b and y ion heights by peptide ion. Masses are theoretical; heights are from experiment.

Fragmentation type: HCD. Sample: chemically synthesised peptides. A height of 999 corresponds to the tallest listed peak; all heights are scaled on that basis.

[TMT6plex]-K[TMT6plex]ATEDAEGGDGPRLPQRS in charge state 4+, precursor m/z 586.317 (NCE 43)
455.764 999 y8++, 502.295 709 b5++, 487.262 410 y4, 716.870 260 b10++, 537.813 240 b6++, 602.335 190 b7++, 587.428 180 b1, 600.346 160 y5, 294.218 150 b1++, 380.260 100 b3++
444.781 90 b4++, 630.845 90 b8++, 329.736 70 b2++, 670.339 70 y13++, 570.299 60 y11++, 581.641 60 b13+++, 659.356 60 b9++, 106.050 40 y1, 262.151 40 y2, 745.380 40 b11++
390.210 30 y3, 694.372 30 b16+++, 910.522 30 y8, 427.254 20 y7++, 727.853 20 y14++, 1003.582 20 b5

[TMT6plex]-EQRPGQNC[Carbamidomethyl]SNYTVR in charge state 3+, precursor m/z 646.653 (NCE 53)
175.119 999 y1, 359.213 649 b1, 487.271 380 b2, 274.187 170 y2, 520.278 170 b7++, 375.235 130 y3, 463.256 100 b6++, 538.298 90 y4, 700.831 80 b10++, 322.190 70 b3++
739.373 70 y6, 399.227 60 b5++, 600.293 60 b8++, 652.341 60 y5, 1295.580 50 y11, 797.447 40 b5, 899.404 40 y7, 1013.447 40 y8, 1198.527 40 y10, 643.372 30 b3
643.809 30 b9++, 370.190 20 y6++, 882.420 20 b13++, 1039.548 20 b7

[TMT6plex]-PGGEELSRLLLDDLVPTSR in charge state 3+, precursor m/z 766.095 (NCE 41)
812.941 999 b13++, 672.404 799 y6, 460.251 649 y4, 175.119 609 y1, 699.351 549 b5, 787.431 509 y7, 570.308 330 b4, 812.435 300 b6, 755.427 260 b12++, 1015.542 210 y9
902.458 190 y8, 528.288 170 b8++, 1128.626 160 y10, 559.320 150 y5, 1241.710 150 y11, 262.151 130 y2, 869.483 130 b14++, 899.467 110 b7, 441.266 90 b3, 641.372 90 b10++
1055.568 80 b8, 384.244 70 b2, 1061.583 70 b18++, 584.830 50 b9++, 697.914 50 b11++, 363.199 40 y3, 799.467 40 y14++, 863.989 40 y15++, 919.017 40 b15++, 985.531 40 y18++
742.925 20 y13++, 928.510 20 y16++, 1624.874 20 b13, 1168.652 10 b9, 1509.847 10 b12

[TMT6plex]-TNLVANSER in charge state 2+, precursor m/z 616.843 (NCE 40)
175.119 999 y1, 558.345 430 b3, 657.413 290 b4, 445.261 230 b2, 728.450 170 b5, 576.274 140 y5, 675.342 140 y6, 331.218 130 b1, 902.469 120 y8, 842.493 100 b6
391.194 90 y3, 304.162 70 y2, 788.426 70 y7, 505.237 30 y4, 929.525 30 b7

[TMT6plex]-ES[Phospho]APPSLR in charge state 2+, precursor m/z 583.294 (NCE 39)
175.119 999 y1, 569.341 380 y5, 640.378 200 y6, 359.213 180 b1, 288.203 100 y2, 472.288 80 y4, 526.211 60 b2, 597.248 50 b3

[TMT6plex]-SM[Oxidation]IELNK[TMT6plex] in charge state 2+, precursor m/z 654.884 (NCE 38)
603.403 999 y3, 317.202 940 b1, 490.319 881 y2, 376.276 823 y1, 732.445 793 y4, 845.529 382 y5, 464.238 294 b2, 706.364 264 b4, 577.322 147 b3, 819.448 118 b5
933.491 88 b6, 992.565 29 y6

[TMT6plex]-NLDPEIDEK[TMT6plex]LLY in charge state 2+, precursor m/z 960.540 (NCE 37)
572.324 999 b3, 1348.756 320 y9, 344.213 240 b1, 756.919 190 b9++, 894.550 150 y5, 1026.531 130 b7, 813.461 120 b10++, 457.297 110 b2, 798.419 100 b5, 765.507 90 y4
870.003 70 b11++, 1009.577 70 y6, 1155.573 50 b8, 911.504 40 b6, 1122.661 40 y7, 1463.783 30 y10, 1576.867 20 y11, 669.377 10 b4, 1251.703 10 y8

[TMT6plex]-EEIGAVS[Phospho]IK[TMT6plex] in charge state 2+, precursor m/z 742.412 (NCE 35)
488.255 999 b2, 376.276 749 y1, 359.213 519 b1, 729.398 460 b5, 601.339 420 b3, 489.360 370 y2, 658.361 310 b4, 828.466 250 b6

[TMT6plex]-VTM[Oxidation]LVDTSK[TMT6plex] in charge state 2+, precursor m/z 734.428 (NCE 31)
564.355 999 y3, 329.239 856 b1, 679.382 428 y4, 904.501 428 b6, 376.276 285 y1, 430.286 285 b2, 778.451 285 y5, 891.535 285 y6, 1139.618 285 y8, 463.308 143 y2
690.406 143 b4, 789.474 143 b5

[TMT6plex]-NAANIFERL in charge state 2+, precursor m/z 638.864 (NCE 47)
600.330 999 b4, 486.287 450 b3, 415.250 440 b2, 344.213 400 b1, 288.203 220 y2, 713.414 160 b5, 564.314 80 y4, 417.246 40 y3, 132.102 30 y1, 860.483 30 b6
677.398 20 y5, 862.478 20 y7, 933.515 20 y8, 791.441 10 y6

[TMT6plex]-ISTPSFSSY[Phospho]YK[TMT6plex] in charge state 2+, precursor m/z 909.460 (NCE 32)
531.334 999 b3, 343.254 789 b1, 1287.586 679 y8, 430.286 639 b2, 376.276 539 y1, 1475.666 320 y10, 956.433 260 y5, 539.339 220 y2, 862.487 170 b6, 1103.501 170 y6
715.419 140 b5, 644.297 130 y8++, 782.369 100 y3, 949.519 100 b7, 1388.634 100 y9, 1442.644 70 b10, 1036.551 50 b8, 1279.581 50 b9, 694.820 40 y9++

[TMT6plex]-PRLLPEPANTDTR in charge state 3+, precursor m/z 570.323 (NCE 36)
276.167 999 y2, 717.401 470 b11++, 468.297 360 b6++, 774.374 340 y7, 175.119 230 y1, 935.588 170 b6, 516.824 130 b7++, 1000.469 110 y9, 552.342 100 b8++, 677.321 100 y6
609.364 90 b9++, 403.776 80 b5++, 606.284 80 y5, 242.166 70 b2++, 355.250 70 b4++, 387.691 70 y7++, 709.492 70 b4, 298.708 40 b3++, 767.925 40 b12++, 492.241 30 y4
659.888 30 b10++, 903.417 30 y8, 1103.677 30 b8, 483.324 20 b2, 596.408 20 b3, 391.194 10 y3

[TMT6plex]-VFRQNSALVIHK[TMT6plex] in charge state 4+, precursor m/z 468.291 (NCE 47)
376.276 999 y1, 516.793 609 b7++, 481.274 480 b6++, 513.335 430 y2, 257.171 390 y2++, 573.335 220 b8++, 437.758 160 b5++, 329.239 130 b1, 476.307 80 b2, 1032.579 80 b7
316.708 60 b3++, 626.419 60 y3, 961.542 60 b6, 1145.663 40 b8, 380.737 30 b4++, 632.408 30 b3, 622.869 20 b9++, 313.713 10 y3++, 725.487 10 y4